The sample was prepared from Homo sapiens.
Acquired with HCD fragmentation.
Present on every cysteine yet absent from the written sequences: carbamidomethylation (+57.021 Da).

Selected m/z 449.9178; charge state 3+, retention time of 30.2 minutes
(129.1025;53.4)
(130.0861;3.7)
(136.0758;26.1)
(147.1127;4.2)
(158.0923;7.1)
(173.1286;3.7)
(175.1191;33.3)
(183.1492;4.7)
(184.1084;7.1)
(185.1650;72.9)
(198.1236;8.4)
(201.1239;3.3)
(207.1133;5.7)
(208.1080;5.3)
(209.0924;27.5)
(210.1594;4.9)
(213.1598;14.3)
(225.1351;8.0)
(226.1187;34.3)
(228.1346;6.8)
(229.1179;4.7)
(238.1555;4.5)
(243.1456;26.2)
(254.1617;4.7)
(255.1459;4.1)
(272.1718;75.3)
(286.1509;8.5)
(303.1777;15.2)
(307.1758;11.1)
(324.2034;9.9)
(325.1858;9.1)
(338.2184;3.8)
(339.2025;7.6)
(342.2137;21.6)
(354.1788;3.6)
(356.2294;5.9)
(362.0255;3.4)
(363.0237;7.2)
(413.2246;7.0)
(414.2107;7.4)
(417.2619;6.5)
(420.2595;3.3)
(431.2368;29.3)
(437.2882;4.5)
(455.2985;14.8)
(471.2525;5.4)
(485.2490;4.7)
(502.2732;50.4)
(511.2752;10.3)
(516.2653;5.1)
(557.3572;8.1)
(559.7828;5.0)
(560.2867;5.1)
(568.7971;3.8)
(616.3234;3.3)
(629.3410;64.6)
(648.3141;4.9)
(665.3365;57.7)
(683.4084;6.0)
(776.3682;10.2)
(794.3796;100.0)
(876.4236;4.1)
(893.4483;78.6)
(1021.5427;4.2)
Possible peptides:
1. VLNKVEYAQQR [high]
Modified residues: none; Elemental formula: C59H98N18O18; Monoisotopic mass: 1346.7306 Da; Precursor mass error: +0.7 ppm; Bond coverage: 9 of 10; Protein: Transmembrane protein 9B (TMEM9B, Q9NQ34); Location: 168-178; Precursor neutral mass: 1346.732 Da; Order not shown by the fragments: V1-L2
Ion assignments: 136.0758 immonium Y; 158.0923 y1-NH3; 175.1191 y1; 185.1650 a2; 201.1239 internal VE-CO; 213.1598 b2; 228.1346 internal LN; 229.1179 internal VE; 243.1456 internal NK; 286.1509 y2-NH3; 303.1777 y2; 342.2137 internal NKV; 356.2294 internal LNK; 413.2246 y3-H2O; 414.2107 y3-NH3; 431.2368 y3; 437.2882 b4-H2O; 455.2985 b4; 485.2490 y4-NH3; 502.2732 y4; 511.2752 y8++; 559.7828 y9-NH3++; 560.2867 y9-NH3++ M+1; 616.3234 y10-NH3++; 648.3141 y5-NH3; 665.3365 y5; 683.4084 b6; 776.3682 y6-H2O; 794.3796 y6; 876.4236 y7-NH3; 893.4483 y7; 1021.5427 y8